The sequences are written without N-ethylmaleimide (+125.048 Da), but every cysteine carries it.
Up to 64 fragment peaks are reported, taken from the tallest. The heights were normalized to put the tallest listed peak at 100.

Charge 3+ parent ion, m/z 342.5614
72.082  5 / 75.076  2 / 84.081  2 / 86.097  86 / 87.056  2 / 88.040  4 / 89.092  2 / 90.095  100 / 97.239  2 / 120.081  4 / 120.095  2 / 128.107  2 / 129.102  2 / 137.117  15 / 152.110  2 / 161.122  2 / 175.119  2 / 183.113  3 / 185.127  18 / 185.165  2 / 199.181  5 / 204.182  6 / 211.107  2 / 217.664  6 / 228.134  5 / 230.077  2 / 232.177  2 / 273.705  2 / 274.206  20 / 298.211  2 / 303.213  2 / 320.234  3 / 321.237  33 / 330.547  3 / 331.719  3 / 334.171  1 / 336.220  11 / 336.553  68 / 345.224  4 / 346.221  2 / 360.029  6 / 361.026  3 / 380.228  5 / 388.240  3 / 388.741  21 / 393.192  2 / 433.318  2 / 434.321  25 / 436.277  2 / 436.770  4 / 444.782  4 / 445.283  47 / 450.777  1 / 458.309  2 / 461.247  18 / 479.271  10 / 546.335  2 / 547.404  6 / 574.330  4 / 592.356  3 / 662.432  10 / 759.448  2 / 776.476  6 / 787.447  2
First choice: K(+8)LNDLIK(+8)R(+10), 0.99
Molecular formula: C26[13C]18H82N6[15N]8O12 | Monoisotopic mass: 1024.6603 Da | Precursor mass error: +2.0 ppm | Explained intensity: 51% | Backbone bonds with an ion: 7 of 7 | Source protein: AT21416p (Past1, Q8T8W3) | Observed mass: 1024.662 Da
Peak annotations: [(86.097, "imm. L/I"), (87.056, "imm. N"), (88.040, "imm. D"), (161.122, "y2²⁺"), (185.127, "y1"), (217.664, "y3²⁺"), (228.134, "internal LN"), (230.077, "internal ND"), (274.206, "y4²⁺"), (321.237, "y2"), (331.719, "y5²⁺"), (380.228, "y6-NH3²⁺"), (388.741, "y6²⁺"), (434.321, "y3"), (436.277, "y7-H2O²⁺"), (436.770, "y7-NH3²⁺"), (445.283, "y7²⁺"), (479.271, "b4"), (547.404, "y4"), (592.356, "b5"), (662.432, "y5"), (759.448, "y6-NH3"), (776.476, "y6")]

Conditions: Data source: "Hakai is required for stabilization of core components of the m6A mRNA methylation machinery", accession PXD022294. The sample material stems from Drosophila melanogaster. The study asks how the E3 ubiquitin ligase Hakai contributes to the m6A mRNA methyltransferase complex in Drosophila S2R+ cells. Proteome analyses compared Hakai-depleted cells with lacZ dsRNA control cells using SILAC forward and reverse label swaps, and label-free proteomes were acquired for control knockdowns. Recorded for this sample: strain: S2R+; material: cells; silac mix: Hakai knockdown (heavy) vs lacZ control knockdown (light), forward. Peptides were generated by digestion with trypsin. Note that the data were acquired on Q Exactive Plus with HCD fragmentation.